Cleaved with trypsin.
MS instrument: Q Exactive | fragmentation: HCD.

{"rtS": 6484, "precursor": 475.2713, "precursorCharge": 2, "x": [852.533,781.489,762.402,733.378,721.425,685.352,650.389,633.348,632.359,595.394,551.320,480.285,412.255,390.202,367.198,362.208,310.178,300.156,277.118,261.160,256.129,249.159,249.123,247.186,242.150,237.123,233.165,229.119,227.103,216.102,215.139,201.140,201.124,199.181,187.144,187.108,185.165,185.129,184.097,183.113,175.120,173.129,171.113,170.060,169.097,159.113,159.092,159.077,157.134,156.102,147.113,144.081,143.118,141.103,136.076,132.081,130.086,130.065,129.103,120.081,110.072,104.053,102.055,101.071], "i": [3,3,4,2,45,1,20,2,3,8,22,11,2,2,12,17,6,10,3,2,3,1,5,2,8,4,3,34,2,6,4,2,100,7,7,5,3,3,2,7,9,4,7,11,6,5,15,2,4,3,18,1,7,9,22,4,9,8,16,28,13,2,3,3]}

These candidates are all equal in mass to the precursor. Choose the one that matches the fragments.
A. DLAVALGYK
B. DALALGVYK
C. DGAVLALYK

A, peptide DLAVALGYK.

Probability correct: 0.99
Assigned peaks:
m/z 147.113: y1
m/z 310.178: y2
m/z 367.198: y3
m/z 480.285: y4
m/z 551.320: y5
m/z 650.389: y6
m/z 721.425: y7
m/z 229.119: b2
m/z 300.156: b3
m/z 129.103: y1-H2O
m/z 130.086: y1-NH3
m/z 201.124: a2
m/z 143.118: internal AV-CO
m/z 157.134: internal LA-CO
m/z 171.113: internal AV
m/z 185.129: internal LA
m/z 242.150: internal AVA
m/z 136.076: immonium Y